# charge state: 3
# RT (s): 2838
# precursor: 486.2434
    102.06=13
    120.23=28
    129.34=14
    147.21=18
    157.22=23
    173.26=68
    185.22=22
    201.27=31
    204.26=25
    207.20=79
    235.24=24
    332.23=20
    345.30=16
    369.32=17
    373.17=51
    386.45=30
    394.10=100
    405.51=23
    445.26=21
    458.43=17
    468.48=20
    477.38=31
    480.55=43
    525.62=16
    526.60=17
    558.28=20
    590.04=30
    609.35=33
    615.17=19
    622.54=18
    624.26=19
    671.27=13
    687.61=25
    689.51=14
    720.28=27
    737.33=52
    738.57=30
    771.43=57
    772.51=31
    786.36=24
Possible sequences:
  ASLVAMM(+15.99)AGSDFIK, probability 0.50
  ASLVAM(+15.99)MAGSDFIK, probability 0.40
Too few site-determining ions to place the modification firmly.
Protein: Deoxyribose-phosphate aldolase (Dera, Q91YP3); Position in protein: 205-218
Labelled peaks under the best match:
| m/z | ion |
|---|---|
| 120.23 | immonium F |
| 147.21 | y1 |
| 204.26 | y3²⁺ |
| 369.32 | y7²⁺ |
| 468.48 | b10²⁺ |
| 480.55 | parent-H2O³⁺ |
| 525.62 | b11²⁺ |
| 609.35 | y5 |
| 720.28 | b7 |
| 737.33 | y7 |

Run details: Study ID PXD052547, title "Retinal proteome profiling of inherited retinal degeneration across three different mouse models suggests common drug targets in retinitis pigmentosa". The sample was prepared from Mus musculus. The study profiles the retinal proteome of three inherited retinal degeneration mouse models (rd10, RhoP23H/WT and Rpe65 knockout) against age- and sex-matched wild-type mice to find shared disease pathways and drug targets in retinitis pigmentosa. Cohorts were raised at two institutions and measured in three facilities with data-dependent or data-independent acquisition. The runs here are P23H heterozygous retinas from one data-dependent acquisition cohort. The sample: material: retina; genotype: RhoP23H/WT heterozygous; health: retinitis pigmentosa model (autosomal dominant). Proteolytic enzyme: trypsin. Which instrument and fragmentation? Orbitrap Fusion Lumos and HCD. Low-resolution MS/MS; allow 0.5 m/z on fragment masses.